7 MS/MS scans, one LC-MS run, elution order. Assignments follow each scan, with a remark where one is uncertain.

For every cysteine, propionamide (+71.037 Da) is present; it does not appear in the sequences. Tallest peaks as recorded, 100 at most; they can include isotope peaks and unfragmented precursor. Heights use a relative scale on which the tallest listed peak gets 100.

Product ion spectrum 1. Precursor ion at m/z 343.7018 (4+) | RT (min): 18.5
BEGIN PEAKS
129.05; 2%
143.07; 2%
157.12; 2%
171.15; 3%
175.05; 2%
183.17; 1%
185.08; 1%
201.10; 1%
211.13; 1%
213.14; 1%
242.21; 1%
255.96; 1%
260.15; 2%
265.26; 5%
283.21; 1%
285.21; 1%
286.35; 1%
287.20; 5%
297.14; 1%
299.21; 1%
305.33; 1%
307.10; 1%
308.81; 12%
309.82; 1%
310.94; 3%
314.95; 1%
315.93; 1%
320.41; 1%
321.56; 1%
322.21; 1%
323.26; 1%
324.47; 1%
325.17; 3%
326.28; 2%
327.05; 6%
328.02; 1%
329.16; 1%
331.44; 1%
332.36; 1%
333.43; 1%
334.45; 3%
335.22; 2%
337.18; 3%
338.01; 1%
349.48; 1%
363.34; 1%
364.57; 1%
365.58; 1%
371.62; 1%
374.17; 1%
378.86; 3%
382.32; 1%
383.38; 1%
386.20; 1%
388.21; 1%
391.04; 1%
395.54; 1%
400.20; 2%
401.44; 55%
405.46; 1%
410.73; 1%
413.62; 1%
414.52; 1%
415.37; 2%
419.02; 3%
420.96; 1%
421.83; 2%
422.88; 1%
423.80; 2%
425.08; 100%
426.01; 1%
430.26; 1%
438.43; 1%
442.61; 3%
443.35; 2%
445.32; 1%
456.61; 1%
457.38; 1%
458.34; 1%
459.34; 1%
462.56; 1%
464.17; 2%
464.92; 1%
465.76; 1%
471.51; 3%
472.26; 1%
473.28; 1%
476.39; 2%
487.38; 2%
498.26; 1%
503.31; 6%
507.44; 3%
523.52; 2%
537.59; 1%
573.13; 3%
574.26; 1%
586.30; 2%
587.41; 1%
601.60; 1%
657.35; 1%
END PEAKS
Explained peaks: y2 +IK = 260.15 | y5++ +VKE = 308.81 | y9++ = 523.52 | y12+++ +AGV = 425.08 | b2 +VA = 171.15 | b4 +GV = 327.05 | b8++ = 378.86 | a2 = 143.07 | y11+++ or y7++ = 401.44
Peptide: VAGVDKGEVKEIK - fairly high, 90%

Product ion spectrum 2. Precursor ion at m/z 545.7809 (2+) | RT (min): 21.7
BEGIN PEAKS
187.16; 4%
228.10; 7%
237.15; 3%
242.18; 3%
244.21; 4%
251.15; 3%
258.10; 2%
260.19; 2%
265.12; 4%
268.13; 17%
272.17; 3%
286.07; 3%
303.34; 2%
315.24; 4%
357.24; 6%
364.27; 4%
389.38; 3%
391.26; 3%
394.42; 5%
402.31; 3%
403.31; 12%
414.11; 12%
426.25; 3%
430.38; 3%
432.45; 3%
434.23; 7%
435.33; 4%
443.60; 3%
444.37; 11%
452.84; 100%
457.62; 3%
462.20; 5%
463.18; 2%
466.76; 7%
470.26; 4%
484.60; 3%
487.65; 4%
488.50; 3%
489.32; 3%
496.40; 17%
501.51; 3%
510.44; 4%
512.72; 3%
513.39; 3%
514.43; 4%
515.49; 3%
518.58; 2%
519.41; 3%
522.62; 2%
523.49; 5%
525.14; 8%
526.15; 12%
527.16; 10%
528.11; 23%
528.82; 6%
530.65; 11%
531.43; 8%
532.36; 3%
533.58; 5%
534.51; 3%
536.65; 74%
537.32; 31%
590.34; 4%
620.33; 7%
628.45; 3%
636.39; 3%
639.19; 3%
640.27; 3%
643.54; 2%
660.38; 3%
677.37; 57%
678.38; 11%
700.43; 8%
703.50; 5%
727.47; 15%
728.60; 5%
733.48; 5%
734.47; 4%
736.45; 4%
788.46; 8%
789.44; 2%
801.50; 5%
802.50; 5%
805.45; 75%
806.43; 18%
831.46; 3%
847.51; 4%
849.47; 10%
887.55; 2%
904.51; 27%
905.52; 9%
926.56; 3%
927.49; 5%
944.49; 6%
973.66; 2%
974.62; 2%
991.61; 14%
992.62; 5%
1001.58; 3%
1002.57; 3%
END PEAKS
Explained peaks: y2 +LK = 260.19 | y3 +C = 434.23 | y5 +EN = 677.37 | y6 +Q = 805.45 | y6++ = 403.31 | y7 +V = 904.51 | y7++ = 452.84 | y8 +S = 991.61 | y8++ = 496.40 | b2 +VS = 187.16 | b7 = 831.46 | b8 +L = 944.49 | y5-NH3 = 660.38 | y6-NH3 = 788.46 | b3-H2O = 268.13 | b8-H2O = 926.56 | b8-NH3 = 927.49 | parent-H2O++ = 536.65 | y5 isotope = 678.38 | y6-NH3 isotope = 789.44 | y6 isotope = 806.43 | y7 isotope = 905.52 | y8 isotope = 992.62
Peptide: VSVQENCLK - fairly high, 95%

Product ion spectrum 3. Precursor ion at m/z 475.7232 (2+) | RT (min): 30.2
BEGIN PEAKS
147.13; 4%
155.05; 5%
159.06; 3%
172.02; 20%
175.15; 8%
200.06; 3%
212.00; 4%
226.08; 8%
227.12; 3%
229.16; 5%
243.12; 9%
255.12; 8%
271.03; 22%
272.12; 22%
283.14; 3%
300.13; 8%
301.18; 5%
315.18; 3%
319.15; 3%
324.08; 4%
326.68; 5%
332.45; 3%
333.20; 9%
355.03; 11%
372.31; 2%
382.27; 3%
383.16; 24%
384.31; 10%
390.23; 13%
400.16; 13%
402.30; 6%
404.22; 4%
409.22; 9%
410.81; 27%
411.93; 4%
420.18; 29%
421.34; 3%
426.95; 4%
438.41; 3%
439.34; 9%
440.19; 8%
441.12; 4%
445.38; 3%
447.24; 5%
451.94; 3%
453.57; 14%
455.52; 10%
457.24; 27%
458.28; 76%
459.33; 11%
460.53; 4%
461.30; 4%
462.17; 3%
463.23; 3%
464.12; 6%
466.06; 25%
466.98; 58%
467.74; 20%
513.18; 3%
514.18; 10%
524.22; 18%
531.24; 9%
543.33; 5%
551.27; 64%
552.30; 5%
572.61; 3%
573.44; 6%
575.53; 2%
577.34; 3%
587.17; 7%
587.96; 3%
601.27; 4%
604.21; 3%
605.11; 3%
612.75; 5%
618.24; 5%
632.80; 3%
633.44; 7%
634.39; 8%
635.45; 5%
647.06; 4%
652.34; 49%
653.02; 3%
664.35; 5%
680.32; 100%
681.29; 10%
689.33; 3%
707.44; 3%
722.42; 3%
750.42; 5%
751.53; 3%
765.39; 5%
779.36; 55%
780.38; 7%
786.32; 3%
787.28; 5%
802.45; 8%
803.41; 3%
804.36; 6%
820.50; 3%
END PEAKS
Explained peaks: none
Peptide: none found

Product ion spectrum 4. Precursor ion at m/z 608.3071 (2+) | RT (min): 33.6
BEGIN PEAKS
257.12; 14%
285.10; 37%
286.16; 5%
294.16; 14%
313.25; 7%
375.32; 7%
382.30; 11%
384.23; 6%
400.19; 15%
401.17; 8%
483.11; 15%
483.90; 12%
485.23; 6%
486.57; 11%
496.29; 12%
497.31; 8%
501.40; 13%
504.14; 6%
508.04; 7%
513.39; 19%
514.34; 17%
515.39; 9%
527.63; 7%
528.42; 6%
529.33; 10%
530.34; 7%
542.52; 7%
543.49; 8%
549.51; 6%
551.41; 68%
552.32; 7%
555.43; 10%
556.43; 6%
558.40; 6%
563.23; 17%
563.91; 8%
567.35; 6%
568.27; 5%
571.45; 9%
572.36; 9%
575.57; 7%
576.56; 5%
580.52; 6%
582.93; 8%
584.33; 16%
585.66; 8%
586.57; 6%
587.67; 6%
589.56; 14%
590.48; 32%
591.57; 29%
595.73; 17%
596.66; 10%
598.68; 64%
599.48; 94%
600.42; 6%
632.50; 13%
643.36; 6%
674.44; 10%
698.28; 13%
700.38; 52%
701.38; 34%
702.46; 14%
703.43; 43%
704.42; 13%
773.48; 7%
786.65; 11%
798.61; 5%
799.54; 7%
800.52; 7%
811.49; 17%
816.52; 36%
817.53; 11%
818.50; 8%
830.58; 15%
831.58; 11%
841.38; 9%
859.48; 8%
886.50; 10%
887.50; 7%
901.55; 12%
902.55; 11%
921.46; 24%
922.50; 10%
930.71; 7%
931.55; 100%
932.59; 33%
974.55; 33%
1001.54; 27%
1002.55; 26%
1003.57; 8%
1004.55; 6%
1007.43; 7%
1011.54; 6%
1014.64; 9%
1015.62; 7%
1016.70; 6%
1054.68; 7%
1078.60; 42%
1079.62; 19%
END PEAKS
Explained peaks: y3 +SIR = 375.32 | y5 +QE = 632.50 | y6 +A = 703.43 | y7 +I = 816.52 | y8 +D = 931.55 | y9 +F = 1078.60 | b2 +HF = 285.10 | b3 +D = 400.19 | b4 +I = 513.39 | b5 +A = 584.33 | b7 +QE = 841.38 | y7-NH3 = 799.54 | b3-H2O = 382.30 | a2 = 257.12 | a4 = 485.23 | parent-H2O++ = 599.48 | y6 isotope = 704.42 | y7 isotope = 817.53 | y8 isotope = 932.59 | y9 isotope = 1079.62
Peptide: HFDIAQESIR - fairly high, 90%

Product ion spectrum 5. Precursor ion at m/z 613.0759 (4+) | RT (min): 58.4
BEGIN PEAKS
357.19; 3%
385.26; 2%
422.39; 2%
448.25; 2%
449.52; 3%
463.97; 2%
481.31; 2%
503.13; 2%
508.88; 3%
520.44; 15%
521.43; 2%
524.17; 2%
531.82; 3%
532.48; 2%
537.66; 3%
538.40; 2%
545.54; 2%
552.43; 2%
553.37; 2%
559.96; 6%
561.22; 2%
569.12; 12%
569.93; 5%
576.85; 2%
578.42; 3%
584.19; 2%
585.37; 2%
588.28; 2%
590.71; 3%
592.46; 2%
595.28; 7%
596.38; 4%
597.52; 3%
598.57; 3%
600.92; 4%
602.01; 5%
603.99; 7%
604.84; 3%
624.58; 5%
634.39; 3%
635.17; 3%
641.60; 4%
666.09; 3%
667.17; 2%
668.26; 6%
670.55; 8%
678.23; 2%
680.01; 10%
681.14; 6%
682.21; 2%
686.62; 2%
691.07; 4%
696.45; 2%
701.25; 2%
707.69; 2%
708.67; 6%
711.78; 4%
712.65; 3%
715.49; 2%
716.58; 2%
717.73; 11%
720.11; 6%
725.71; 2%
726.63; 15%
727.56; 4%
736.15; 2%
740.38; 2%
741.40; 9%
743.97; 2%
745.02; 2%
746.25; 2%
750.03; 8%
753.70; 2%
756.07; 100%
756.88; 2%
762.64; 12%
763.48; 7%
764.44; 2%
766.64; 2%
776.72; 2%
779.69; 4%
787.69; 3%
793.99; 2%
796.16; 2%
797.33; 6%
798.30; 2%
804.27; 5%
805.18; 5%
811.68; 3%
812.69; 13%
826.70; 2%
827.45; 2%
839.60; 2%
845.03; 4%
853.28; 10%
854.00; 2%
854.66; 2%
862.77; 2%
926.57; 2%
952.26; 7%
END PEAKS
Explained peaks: none
Peptide: no confident match

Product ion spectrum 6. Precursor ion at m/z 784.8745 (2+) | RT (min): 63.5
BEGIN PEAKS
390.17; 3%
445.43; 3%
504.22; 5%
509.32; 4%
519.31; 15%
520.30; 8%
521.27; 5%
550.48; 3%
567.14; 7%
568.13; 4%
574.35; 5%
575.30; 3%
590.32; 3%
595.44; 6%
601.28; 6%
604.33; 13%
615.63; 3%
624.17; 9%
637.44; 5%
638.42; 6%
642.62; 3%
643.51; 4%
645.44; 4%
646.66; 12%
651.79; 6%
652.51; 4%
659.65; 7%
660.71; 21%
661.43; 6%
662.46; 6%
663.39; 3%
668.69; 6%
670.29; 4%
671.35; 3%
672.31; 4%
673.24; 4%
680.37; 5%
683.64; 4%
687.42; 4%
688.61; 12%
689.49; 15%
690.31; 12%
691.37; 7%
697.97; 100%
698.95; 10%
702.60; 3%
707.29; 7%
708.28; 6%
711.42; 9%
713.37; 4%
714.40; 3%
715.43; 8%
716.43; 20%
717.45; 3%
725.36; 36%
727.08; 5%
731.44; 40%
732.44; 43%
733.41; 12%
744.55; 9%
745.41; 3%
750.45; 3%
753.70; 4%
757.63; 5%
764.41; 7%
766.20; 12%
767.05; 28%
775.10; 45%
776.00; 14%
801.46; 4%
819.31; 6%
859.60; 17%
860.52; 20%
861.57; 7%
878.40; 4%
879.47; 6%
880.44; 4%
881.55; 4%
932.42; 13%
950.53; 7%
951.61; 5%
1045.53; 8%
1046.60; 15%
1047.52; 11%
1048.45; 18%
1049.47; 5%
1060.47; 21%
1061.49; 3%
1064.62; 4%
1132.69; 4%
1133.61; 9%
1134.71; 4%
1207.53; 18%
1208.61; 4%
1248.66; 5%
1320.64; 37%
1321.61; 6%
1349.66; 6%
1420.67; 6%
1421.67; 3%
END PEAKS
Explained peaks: none
Peptide: unidentified

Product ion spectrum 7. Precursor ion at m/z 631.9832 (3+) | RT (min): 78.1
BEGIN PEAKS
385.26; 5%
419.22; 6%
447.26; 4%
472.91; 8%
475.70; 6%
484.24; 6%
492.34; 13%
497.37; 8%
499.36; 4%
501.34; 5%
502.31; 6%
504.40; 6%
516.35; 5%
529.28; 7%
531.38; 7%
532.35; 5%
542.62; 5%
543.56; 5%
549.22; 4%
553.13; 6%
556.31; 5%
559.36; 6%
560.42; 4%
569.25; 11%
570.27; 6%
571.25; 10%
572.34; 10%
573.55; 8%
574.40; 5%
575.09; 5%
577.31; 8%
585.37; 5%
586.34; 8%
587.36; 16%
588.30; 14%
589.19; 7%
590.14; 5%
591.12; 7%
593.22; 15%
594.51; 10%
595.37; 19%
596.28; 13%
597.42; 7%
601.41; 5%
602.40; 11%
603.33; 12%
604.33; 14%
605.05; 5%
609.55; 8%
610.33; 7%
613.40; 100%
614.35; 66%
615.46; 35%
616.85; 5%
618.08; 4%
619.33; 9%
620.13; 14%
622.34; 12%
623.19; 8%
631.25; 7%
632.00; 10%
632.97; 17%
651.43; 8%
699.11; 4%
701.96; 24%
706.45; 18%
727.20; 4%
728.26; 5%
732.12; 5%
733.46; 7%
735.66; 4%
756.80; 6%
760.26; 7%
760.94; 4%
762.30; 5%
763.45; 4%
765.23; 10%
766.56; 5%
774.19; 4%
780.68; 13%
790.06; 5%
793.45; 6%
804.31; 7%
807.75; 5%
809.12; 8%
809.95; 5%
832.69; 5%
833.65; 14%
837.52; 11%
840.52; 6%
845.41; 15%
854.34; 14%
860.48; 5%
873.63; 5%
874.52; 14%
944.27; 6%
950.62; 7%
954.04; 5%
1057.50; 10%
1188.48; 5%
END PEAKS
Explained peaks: y4 = 492.34 | y5 +T = 593.22 | y6 +L = 706.45 | y7 +M = 837.52 | y8 +L = 950.62 | y14++ = 790.06 | b8 = 845.41 | b9++ +V = 472.91 | b10 +L = 1057.50 | b13++ +MLT = 701.96 | b16++ +DVM = 874.52
Peptide: DAEGLDMIVLMLTDVMK - fairly high, 90%

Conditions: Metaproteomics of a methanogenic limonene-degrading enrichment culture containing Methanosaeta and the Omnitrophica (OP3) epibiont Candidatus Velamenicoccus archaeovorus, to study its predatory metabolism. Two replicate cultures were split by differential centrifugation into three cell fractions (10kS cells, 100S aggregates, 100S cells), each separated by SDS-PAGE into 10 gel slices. The protease used was trypsin. Fragment spectra were generated by CID and measured on LTQ Orbitrap Velos. Low-resolution MS/MS; allow 0.5 m/z on fragment masses.